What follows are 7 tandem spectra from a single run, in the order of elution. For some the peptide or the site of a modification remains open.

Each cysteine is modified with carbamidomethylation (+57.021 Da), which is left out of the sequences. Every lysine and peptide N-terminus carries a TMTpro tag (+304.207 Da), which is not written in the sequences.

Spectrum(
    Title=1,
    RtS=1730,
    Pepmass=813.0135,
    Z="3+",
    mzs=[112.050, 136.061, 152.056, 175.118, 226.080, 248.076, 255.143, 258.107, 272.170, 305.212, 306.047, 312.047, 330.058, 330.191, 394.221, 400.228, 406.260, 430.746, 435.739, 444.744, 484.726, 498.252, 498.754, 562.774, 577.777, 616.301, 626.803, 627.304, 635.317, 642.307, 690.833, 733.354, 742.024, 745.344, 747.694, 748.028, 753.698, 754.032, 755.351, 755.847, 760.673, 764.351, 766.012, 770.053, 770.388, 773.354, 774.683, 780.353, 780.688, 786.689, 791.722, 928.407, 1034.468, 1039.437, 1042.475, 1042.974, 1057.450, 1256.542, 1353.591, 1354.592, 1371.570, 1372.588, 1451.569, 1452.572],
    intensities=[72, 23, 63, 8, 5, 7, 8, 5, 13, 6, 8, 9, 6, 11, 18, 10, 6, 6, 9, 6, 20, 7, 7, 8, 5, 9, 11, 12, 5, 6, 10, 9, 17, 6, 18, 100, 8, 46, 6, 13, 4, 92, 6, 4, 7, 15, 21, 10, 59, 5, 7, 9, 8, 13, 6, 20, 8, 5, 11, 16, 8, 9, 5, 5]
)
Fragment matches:
  175.118 y1
  272.170 y2
  400.228 y3
  616.301 y5
  745.344 y6
  1451.569 y12
  577.777 b7²⁺
  255.143 y2-NH3
  928.407 y8-H3PO4
  1057.450 y9-H3PO4
  1256.542 y11-H3PO4
  1353.591 y12-H3PO4
  330.191 b3-H3PO4²⁺
  394.221 b4-H3PO4²⁺
  444.744 b5-H3PO4²⁺
  484.726 b5-H2O²⁺
  780.353 p-H3PO4³⁺
  305.212 tag ion
  1354.592 y12-H3PO4 M+1
  1452.572 y12 M+1
First choice: RES(+79.97)QTPAQENS(+79.97)ESEQPR, 95%

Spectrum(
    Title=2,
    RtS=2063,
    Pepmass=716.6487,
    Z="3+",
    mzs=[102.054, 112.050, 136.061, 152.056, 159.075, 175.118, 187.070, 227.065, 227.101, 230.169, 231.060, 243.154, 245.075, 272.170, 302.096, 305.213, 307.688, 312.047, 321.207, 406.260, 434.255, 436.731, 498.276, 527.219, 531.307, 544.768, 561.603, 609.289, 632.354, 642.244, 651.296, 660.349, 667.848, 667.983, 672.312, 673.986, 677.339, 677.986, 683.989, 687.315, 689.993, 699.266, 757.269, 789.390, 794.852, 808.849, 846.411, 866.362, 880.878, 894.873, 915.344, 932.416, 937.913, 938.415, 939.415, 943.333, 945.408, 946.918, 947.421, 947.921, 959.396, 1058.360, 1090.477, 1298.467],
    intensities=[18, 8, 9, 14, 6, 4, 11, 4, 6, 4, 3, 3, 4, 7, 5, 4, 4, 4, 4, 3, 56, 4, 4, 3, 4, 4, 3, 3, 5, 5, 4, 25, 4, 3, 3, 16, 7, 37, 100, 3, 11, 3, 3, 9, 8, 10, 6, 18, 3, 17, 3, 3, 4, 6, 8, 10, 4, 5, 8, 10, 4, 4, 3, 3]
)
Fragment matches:
  175.118 y1
  272.170 y2
  307.688 y5²⁺
  436.731 y7²⁺
  544.768 y9²⁺
  609.289 y10²⁺
  434.255 b1
  677.339 b3
  498.276 y4-NH3
  687.315 y12-H3PO4²⁺
  808.849 y14-H3PO4²⁺
  406.260 a1
  683.989 p-H3PO4³⁺
  102.054 immonium E
  305.213 tag ion
First choice: ENESS(+79.97)ESEEEVSRPR, 60%; ENES(+79.97)SESEEEVSRPR, 40%
The fragments leave the site open.

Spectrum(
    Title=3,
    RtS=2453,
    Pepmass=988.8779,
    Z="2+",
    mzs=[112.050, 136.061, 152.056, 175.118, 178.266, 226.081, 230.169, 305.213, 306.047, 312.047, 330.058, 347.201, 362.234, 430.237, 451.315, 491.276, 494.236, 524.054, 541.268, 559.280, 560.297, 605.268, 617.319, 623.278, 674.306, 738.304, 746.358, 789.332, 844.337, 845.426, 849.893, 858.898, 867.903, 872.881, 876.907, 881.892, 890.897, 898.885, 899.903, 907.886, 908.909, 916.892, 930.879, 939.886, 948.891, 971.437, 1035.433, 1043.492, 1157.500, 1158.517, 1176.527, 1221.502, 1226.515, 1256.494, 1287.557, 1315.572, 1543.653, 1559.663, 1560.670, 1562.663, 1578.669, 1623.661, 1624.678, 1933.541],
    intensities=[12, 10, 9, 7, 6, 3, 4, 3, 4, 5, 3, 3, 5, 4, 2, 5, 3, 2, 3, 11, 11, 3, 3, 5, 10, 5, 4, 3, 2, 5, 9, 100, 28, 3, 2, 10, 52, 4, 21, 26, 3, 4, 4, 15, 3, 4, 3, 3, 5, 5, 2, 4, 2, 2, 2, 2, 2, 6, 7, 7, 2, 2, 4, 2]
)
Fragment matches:
  175.118 y1
  347.201 y3
  494.236 y4
  623.278 y5
  738.304 y6
  362.234 b1
  491.276 b2
  844.337 b5
  430.237 y4-CH4SO
  559.280 y5-CH4SO
  605.268 y5-H2O
  674.306 y6-CH4SO
  789.332 y7-CH4SO
  1035.433 y9-H3PO4
  1221.502 y11-H3PO4
  560.297 b3-H3PO4
  617.319 b4-H3PO4
  746.358 b5-H3PO4
  845.426 b6-H3PO4
  1256.494 b9-H3PO4
  939.886 p-H3PO4²⁺
  305.213 tag ion
First choice: GES(+79.97)GEVT(+79.97)DDEM(+15.99)ATR, 99%

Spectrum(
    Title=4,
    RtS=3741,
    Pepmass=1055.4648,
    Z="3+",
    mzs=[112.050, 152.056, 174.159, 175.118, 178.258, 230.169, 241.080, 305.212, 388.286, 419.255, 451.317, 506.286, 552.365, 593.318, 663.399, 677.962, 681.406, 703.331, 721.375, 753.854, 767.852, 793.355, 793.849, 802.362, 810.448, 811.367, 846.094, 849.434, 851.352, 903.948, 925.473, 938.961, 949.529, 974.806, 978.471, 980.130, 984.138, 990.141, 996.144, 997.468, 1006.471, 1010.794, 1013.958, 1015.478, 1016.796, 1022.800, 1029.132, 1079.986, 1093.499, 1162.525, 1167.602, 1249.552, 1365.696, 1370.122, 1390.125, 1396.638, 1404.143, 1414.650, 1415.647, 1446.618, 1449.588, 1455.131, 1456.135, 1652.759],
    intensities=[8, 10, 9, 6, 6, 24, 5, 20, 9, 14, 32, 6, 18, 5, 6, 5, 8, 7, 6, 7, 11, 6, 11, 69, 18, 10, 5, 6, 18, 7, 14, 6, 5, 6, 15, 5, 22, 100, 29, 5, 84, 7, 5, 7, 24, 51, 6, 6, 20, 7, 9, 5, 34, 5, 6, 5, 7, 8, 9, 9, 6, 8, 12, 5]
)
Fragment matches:
  451.317 y1
  552.365 y2
  681.406 y3
  810.448 y4
  925.473 y5
  1167.602 y7
  1365.696 y9
  419.255 b1
  506.286 b2
  593.318 b3
  721.375 b4
  849.434 b5
  978.471 b6
  1093.499 b7
  663.399 y3-H2O
  903.948 y13-H3PO4²⁺
  1162.525 b8-H3PO4
  1249.552 b9-H3PO4
  703.331 b10-H3PO4²⁺
  767.852 b11-H3PO4²⁺
  851.352 b12-H3PO4²⁺
  1022.800 p-H3PO4³⁺
  305.212 tag ion
First choice: NSSQQEDS(+79.97)SRES(+79.97)PTLEDEETK, 80%; NSSQQEDSS(+79.97)RES(+79.97)PTLEDEETK, 20%
The fragments leave the site open.

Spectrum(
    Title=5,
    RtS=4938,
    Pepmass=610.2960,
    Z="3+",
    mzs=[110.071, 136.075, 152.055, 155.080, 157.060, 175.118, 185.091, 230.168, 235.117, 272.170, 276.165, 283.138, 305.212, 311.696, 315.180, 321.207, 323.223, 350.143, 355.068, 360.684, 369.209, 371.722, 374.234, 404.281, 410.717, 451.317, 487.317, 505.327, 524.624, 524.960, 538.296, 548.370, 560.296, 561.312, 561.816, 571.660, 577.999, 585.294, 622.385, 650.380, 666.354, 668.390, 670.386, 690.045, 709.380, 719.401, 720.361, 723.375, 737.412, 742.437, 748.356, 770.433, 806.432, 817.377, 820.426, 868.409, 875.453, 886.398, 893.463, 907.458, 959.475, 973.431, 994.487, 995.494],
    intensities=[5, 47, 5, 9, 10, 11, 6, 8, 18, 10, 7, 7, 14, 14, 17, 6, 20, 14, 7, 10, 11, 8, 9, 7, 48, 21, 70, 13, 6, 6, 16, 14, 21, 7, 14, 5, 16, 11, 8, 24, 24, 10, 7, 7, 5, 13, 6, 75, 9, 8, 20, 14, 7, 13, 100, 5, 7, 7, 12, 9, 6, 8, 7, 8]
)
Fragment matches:
  175.118 y1
  276.165 y2
  538.296 y4
  666.354 y6
  723.375 y7
  820.426 y8
  410.717 y8²⁺
  907.458 y9
  994.487 y10
  585.294 b2
  748.356 b3
  487.317 b2-H3PO4
  650.380 b3-H3PO4
  737.412 b4-H3PO4
  817.377 b4-H2O
  720.361 a3
  155.080 internal PG
  185.091 internal SP
  283.138 internal PGGA
  136.075 immonium Y
  305.212 tag ion
  995.494 y10 M+1
First choice: S(+79.97)LYSSSPGGAYVTR, 99%

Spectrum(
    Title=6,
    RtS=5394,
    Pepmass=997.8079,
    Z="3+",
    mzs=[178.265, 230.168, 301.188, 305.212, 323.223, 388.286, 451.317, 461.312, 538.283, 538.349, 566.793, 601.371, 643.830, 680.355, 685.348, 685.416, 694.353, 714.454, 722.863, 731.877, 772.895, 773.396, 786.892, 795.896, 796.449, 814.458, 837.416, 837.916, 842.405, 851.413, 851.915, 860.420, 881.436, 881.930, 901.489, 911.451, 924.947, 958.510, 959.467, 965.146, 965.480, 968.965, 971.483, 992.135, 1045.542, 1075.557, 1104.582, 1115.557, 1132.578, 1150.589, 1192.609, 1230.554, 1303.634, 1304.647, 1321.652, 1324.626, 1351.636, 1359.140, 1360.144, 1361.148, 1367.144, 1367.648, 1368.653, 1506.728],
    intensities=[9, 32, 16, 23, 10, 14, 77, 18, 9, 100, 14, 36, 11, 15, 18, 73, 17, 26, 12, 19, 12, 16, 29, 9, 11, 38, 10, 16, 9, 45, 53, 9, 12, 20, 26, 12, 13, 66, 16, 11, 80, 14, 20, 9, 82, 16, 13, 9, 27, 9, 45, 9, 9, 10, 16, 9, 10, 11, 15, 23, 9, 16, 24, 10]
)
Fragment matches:
  451.317 y1
  538.349 y2
  685.416 y3
  814.458 y4
  901.489 y5
  958.510 y6
  1045.542 y7
  1192.609 y8
  1321.652 y9
  1506.728 y11
  881.436 y14²⁺
  461.312 b1
  1230.554 b9
  796.449 y4-H2O
  1303.634 y9-H2O
  601.371 b3-H3PO4
  301.188 b3-H3PO4²⁺
  714.454 b4-H3PO4
  1075.557 b8-H3PO4
  538.283 b8-H3PO4²⁺
  1132.578 b9-H3PO4
  566.793 b9-H3PO4²⁺
  643.830 b11-H3PO4²⁺
  694.353 b12-H3PO4²⁺
  722.863 b13-H3PO4²⁺
  786.892 b14-H3PO4²⁺
  851.413 b15-H3PO4²⁺
  924.947 b16-H3PO4²⁺
  965.146 p-H3PO4³⁺
  992.135 p-NH3³⁺
  305.212 tag ion
  851.915 b15-H3PO4²⁺ M+1
  881.930 y14²⁺ M+1
  1304.647 y9-H2O M+1
First choice: RAS(+79.97)LSCGGGPGTGQEFSGSEFSK, 90%; RASLS(+79.97)CGGGPGTGQEFSGSEFSK, 5%
The fragments leave the site open.

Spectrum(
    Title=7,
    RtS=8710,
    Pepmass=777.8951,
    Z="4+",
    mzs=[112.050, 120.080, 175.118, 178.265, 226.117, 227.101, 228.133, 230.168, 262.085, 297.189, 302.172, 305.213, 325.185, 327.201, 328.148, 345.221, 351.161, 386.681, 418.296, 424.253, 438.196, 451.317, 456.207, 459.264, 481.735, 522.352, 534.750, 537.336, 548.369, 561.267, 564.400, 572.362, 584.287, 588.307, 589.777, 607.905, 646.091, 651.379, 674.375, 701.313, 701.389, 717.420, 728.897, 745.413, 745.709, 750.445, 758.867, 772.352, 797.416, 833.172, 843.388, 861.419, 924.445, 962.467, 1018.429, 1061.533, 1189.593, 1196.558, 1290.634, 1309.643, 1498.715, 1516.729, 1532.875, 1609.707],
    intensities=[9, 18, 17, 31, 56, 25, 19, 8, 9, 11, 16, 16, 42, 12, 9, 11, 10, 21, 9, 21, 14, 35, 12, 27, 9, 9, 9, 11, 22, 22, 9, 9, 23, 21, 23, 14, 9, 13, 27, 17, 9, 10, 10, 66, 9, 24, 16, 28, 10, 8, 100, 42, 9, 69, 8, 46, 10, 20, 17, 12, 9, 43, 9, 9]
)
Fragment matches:
  175.118 y1
  345.221 y3
  459.264 y4
  588.307 y5
  701.389 y6
  861.419 y7
  962.467 y8
  481.735 y8²⁺
  1061.533 y9
  1189.593 y10
  1290.634 y11
  1516.729 y13
  758.867 y13²⁺
  701.313 b3
  772.352 b4
  843.388 b5
  1498.715 y13-H2O
  674.375 b4-H3PO4
  745.413 b5-H3PO4
  226.117 internal PQ
  227.101 internal PE
  228.133 internal QV
  262.085 internal TC
  325.185 internal PQV
  327.201 internal QVV
  328.148 internal PET
  424.253 internal PQVV
  456.207 internal PETQ
  537.336 internal PQVVL
  651.379 internal PQVVLN
  305.213 tag ion
First choice: ST(+79.97)QAAPQVVLNVPETQVTCLENGLR, 55%; S(+79.97)TQAAPQVVLNVPETQVTCLENGLR, 45%
The fragments leave the site open.

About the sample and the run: Sample conditions: fraction: 1. The sample was digested using trypsin. Fragmentation method: HCD.